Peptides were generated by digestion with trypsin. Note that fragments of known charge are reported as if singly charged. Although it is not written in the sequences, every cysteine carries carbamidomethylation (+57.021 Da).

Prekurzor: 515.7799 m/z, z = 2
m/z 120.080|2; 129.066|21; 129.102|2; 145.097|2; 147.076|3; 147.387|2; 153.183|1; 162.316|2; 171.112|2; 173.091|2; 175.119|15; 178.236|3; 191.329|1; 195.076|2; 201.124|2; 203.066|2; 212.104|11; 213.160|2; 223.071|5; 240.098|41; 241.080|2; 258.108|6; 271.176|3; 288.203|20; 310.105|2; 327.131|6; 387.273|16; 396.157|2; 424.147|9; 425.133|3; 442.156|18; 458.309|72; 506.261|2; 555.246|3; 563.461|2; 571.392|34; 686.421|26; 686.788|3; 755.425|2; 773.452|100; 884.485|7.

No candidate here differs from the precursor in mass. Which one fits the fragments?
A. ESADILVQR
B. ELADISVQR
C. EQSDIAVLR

EQSDIAVLR, listed as C. b and y ions matched to peaks: 1 for A, 1 for B and 8 for C.

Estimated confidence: 99%
Peaks accounted for: 171.112 [internal-AV] | 175.119 [y1] | 203.066 [internal-SD] | 213.160 [internal-VL] | 240.098 [b2-18] | 241.080 [b2-17] | 258.108 [b2] | 271.176 [y2-17] | 288.203 [y2] | 327.131 [b3-18] | 387.273 [y3] | 442.156 [b4-18] | 458.309 [y4] | 555.246 [b5-18] | 571.392 [y5] | 686.421 [y6] | 773.452 [y7] | 884.485 [y8-17]